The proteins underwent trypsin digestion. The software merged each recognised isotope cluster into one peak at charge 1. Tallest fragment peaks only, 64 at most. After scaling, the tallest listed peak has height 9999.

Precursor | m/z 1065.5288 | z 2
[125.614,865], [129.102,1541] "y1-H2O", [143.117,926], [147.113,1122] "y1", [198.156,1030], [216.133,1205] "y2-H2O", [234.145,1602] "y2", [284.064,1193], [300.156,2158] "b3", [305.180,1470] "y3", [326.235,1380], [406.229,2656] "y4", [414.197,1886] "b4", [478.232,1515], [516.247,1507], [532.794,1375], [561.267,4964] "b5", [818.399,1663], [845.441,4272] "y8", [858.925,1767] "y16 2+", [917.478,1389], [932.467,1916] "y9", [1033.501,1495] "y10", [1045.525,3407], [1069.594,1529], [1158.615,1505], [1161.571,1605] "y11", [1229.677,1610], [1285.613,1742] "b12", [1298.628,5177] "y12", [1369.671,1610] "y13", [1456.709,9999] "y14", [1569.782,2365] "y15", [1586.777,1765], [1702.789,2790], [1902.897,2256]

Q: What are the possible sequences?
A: DAINFISAHQTSPNEVTASK
Match probability: 99%

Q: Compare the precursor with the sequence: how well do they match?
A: The error is +1.9 ppm relative to the theoretical m/z of 1065.5267.

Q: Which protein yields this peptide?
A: Protein NDUFAF4 homolog (LOC113507543, A0A7E5WZ97, Trichoplusia ni), residues 130 to 149; number of other genes with the same peptide: 1.